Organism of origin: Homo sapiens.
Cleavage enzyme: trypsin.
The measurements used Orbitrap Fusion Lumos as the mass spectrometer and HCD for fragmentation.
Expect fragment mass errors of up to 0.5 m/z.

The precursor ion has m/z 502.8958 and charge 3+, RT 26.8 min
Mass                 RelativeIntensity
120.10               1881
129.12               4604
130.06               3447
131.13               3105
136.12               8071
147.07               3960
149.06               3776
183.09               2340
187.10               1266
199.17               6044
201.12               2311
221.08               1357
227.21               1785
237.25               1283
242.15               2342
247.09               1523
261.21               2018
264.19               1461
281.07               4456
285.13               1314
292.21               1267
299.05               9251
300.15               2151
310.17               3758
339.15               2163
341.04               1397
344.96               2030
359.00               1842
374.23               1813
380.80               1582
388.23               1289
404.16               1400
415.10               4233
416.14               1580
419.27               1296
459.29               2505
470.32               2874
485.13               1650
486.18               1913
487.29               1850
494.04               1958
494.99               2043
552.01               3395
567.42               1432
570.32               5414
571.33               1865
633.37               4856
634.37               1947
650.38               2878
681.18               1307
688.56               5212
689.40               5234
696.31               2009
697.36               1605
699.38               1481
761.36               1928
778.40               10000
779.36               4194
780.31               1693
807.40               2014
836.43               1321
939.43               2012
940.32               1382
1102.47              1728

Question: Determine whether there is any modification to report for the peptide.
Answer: No reportable modification.

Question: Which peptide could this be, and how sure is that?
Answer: IQYYCHEPYYK - almost certain

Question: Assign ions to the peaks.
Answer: y1-H2O at 129.12, immonium Y at 136.12, y1 at 147.07, y3++ at 237.25, b2 at 242.15, y2-H2O at 292.21, y2 at 310.17, b3-NH3 at 388.23, y7++ at 470.32, y8++ at 552.01, y4 at 570.32, y4 13C at 571.33, y9++ at 633.37, y5 at 699.38, y6 at 836.43, y7 at 939.43, y7 13C at 940.32, y8 at 1102.47

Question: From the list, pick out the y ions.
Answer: y1, y2, y3, y4, y5, y6, y7, y8 and y9.

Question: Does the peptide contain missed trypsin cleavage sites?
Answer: None.